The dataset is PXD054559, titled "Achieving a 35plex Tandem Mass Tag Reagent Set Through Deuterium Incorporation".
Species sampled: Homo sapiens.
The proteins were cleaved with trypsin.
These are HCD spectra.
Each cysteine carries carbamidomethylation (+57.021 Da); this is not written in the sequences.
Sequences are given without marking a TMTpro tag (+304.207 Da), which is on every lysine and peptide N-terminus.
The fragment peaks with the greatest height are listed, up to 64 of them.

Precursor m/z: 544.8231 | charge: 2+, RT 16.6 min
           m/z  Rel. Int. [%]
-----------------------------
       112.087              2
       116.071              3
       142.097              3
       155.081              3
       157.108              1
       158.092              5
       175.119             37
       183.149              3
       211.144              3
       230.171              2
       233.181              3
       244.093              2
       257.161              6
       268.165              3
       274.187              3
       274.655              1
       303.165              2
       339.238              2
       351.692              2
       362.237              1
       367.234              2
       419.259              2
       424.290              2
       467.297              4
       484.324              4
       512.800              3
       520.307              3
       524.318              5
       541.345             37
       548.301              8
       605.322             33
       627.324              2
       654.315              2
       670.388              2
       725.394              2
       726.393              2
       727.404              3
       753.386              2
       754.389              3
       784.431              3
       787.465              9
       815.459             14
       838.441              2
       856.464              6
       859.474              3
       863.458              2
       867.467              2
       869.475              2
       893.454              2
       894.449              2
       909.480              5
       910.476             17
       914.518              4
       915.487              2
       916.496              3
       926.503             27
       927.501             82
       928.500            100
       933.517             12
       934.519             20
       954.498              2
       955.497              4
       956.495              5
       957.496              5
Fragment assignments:
m/z 175.119: y1
m/z 274.187: y2
m/z 484.324: y4
m/z 541.345: y5
m/z 670.388: y6
m/z 727.404: y7
m/z 362.237: b1
m/z 419.259: b2
m/z 548.301: b3
m/z 605.322: b4
m/z 815.459: b6
m/z 914.518: b7
m/z 157.108: y1-H2O
m/z 158.092: y1-NH3
m/z 257.161: y2-NH3
m/z 467.297: y4-NH3
m/z 524.318: y5-NH3
m/z 520.307: a3
m/z 787.465: a6
m/z 244.093: int(GEG)
m/z 268.165: int(GPL)
m/z 367.234: int(GPLV)
m/z 112.087: immonium R-NH3
Match: GGEGPLVR 0.99
Modified residues: only the fixed ones
Elemental formula: C41[13C]7H82N12[15N]2O14
Precursor error: +0.6 ppm
Explained intensity: 35%
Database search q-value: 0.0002
From protein: Inositol 1,4,5-trisphosphate-gated calcium channel ITPR3 (ITPR3, Q14573)
Position in protein: 530-537
Taxon: Homo sapiens
Observed mass: 1087.632 Da
Residues whose order the peaks leave open: P5-L6